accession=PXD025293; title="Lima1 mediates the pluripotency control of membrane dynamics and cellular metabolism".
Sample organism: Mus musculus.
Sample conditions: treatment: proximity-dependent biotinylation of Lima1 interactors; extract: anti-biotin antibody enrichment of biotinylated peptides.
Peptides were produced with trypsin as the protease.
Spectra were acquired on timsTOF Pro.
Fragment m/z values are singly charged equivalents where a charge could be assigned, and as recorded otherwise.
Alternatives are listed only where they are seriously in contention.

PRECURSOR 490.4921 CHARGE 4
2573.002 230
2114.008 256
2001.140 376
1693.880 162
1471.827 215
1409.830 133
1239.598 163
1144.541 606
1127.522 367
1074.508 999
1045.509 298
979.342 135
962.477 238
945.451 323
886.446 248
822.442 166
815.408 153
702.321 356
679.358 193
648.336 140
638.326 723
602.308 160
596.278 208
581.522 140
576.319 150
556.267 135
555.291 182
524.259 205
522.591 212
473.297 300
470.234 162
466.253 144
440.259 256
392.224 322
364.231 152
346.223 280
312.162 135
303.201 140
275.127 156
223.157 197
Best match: HLLHHC(+57.02)FQALM(+15.99)DHGVK
Est. probability: 99%
Modifications: carbamidomethylation on C6 and oxidation on M11
Mass error: -0.5 ppm
Intensity explained: 43%
Cleavages seen: 8 of 15
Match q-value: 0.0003
Protein: Amyloid protein-binding protein 2 (Appbp2, Q9DAX9)
Position in protein: 77-92
Precursor neutral mass: 1957.939 Da
Explained peaks: 223.157: a2, 303.201: y3, 346.223: b3-H2O, 364.231: b3, 440.259: y4, 555.291: y5, 638.326: y6-CH4SO, 702.321: y6, 815.408: y7, 822.442: y8-CH4SO, 886.446: y8, 945.451: b7, 1127.522: b9-NH3, 1144.541: b9, 1239.598: b10-H2O